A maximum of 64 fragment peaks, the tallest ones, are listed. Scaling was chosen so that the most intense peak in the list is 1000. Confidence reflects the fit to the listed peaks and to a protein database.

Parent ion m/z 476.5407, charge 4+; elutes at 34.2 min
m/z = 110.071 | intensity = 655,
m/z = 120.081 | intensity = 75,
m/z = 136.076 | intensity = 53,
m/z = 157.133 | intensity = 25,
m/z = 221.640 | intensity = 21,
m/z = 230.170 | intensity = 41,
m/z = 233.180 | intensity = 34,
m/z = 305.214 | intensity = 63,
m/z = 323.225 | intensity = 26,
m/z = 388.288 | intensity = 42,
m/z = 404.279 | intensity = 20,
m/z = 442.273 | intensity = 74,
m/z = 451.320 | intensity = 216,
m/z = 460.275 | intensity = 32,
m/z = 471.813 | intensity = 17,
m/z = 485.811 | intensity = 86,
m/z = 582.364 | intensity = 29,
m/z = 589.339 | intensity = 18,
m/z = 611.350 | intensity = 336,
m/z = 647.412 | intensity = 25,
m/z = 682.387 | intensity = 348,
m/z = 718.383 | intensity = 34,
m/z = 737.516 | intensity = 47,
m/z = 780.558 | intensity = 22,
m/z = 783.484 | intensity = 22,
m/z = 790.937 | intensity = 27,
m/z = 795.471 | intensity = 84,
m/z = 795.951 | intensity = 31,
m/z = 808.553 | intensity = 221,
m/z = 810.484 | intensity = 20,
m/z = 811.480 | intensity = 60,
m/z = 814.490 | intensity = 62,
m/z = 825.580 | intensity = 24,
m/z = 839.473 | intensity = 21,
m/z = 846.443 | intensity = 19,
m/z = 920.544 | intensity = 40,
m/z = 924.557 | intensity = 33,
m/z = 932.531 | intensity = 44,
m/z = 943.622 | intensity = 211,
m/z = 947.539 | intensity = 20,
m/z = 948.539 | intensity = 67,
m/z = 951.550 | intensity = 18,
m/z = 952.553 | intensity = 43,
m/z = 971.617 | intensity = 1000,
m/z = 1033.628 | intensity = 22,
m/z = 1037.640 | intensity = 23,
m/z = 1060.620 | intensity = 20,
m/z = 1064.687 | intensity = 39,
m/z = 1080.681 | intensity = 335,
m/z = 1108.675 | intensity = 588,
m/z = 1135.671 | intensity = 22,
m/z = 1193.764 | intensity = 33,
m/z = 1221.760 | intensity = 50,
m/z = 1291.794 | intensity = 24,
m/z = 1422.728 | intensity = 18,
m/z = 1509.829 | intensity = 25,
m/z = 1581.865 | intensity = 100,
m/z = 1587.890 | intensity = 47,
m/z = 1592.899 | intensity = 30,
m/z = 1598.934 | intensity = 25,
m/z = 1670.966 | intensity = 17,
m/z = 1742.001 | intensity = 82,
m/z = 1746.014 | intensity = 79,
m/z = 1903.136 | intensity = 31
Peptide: [+304.2071]-K[+304.2071]AYHLAC[+57.0215]K[+304.2071] - confident
Modifications: a TMTpro tag on the N-terminus, a TMTpro tag on K1, carbamidomethylation on C7 and a TMTpro tag on K8
Theoretical neutral mass: 1902.1331 Da
Mass error: +0.3 ppm
Protein match: Protein kinase C and casein kinase substrate in neurons protein 1 (Pacsin1, Q9Z0W5)
Protein positions: 155-162
Precursor neutral mass: 1902.134 Da
Marked peaks: 110.071 (immonium H), 136.076 (immonium Y), 305.214 (intact tag), 451.320 (y1), 611.350 (y2), 682.387 (y3), 737.516 (b1), 780.558 (a2), 795.471 (y4), 808.553 (b2), 932.531 (y5), 943.622 (a3), 971.617 (b3), 1080.681 (a4), 1108.675 (b4), 1193.764 (a5), 1221.760 (b5), 1903.136 (p)

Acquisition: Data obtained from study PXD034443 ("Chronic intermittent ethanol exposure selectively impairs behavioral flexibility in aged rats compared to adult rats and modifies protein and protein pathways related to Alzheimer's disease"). This sample is of Rattus norvegicus origin. The sample: material: hippocampus; time: aged (70 weeks old at start); tmt mix: ethanol gavage and water gavage rats; fraction: 6. Protease: trypsin. The spectra were recorded on Q Exactive HF.